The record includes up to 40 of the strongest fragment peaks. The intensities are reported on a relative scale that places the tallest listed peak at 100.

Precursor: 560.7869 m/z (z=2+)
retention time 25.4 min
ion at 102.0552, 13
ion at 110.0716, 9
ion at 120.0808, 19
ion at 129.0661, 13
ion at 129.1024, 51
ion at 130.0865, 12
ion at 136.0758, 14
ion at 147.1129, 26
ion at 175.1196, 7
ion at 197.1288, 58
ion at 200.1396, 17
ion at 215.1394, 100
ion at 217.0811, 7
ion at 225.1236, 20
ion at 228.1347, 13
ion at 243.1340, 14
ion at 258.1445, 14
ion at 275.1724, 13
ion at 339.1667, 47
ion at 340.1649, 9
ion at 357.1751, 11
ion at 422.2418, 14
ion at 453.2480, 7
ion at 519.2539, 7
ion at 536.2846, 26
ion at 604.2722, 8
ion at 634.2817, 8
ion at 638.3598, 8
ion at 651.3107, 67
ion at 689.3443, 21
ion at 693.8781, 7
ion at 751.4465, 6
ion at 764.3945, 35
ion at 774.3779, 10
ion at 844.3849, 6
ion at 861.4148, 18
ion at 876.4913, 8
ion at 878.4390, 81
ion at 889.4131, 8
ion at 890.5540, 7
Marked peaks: 147.1129 y1 +K, 275.1724 y2 +Q, 422.2418 y3 +F, 536.2846 y4 +N, 651.3107 y5 +D, 764.3945 y6 +L, 878.4390 y7 +N, 243.1340 b2 +EI, 357.1751 b3 +N, 129.1024 y1-H2O, 130.0865 y1-NH3, 258.1445 y2-NH3, 519.2539 y4-NH3, 634.2817 y5-NH3, 861.4148 y7-NH3, 225.1236 b2-H2O, 339.1667 b3-H2O, 102.0552 a1, 215.1394 a2, 200.1396 internal-IN-CO, 228.1347 internal-IN, 120.0808 F immonium
Match: EINLDNFQK
Probability: 99%
Other possibilities: none
PTMs: none
Molecular formula: C49H77N13O17
Theoretical neutral mass: 1119.5560 Da
Precursor mass error: +2.9 ppm
Intensity explained: 75%
Bonds covered: 7 of 8
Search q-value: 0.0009
Protein match: HEAT repeat protein (MMP1033, Q6LYF8)
Species: Methanococcus maripaludis
Measured neutral mass: 1119.559 Da
Residues the ladder does not order: E1-I2

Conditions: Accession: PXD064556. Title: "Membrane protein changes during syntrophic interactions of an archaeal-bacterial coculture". Organisms in this study: Nitratidesulfovibrio vulgaris str. Hildenborough and Methanococcus maripaludis S2. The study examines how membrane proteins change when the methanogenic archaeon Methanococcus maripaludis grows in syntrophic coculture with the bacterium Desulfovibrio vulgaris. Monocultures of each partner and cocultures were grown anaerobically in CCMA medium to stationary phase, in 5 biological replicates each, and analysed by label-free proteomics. The sample: treatment: monoculture; material: whole cells; medium: CCMA medium, anaerobic, 37 °C; time: stationary phase. Cleaved with trypsin. Instrument and fragmentation method: Orbitrap Exploris 480, HCD.